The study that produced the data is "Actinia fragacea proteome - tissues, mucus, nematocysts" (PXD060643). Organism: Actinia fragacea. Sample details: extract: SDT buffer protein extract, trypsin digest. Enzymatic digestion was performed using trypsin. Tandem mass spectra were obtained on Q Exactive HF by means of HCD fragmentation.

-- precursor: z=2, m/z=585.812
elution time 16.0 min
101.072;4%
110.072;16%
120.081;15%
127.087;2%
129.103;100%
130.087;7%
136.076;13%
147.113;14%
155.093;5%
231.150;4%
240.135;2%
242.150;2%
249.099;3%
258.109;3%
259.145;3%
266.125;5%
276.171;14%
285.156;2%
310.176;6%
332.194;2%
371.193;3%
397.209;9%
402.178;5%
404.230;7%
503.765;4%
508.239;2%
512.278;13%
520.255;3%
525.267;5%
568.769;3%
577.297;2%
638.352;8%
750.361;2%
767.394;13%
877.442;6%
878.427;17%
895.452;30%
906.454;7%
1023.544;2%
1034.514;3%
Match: FKQELQSYK
P(correct): 0.99
Theoretical neutral mass: 1169.6081 Da
Bond coverage: 8 of 8
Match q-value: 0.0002
Protein: Major antigen-like (LOC116302485, A0A6P8ILG1)
Order not fixed by the main ion series: none
Ions assigned: 147.113 y(1), 310.176 y(2), 397.209 y(3), 525.267 y(4), 638.352 y(5), 767.394 y(6), 895.452 y(7), 1023.544 y(8), 512.278 y(8)^2, 276.171 b(2), 404.230 b(3), 129.103 y(1)-H2O, 130.087 y(1)-NH3, 508.239 y(4)-NH3, 750.361 y(6)-NH3, 877.442 y(7)-H2O, 878.427 y(7)-NH3, 503.765 y(8)-NH3^2, 259.145 b(2)-NH3, 577.297 precursor-NH3^2, 242.150 int LQ, 258.109 int QE, 371.193 int QEL, 101.072 immonium Q, 120.081 immonium F, 136.076 immonium Y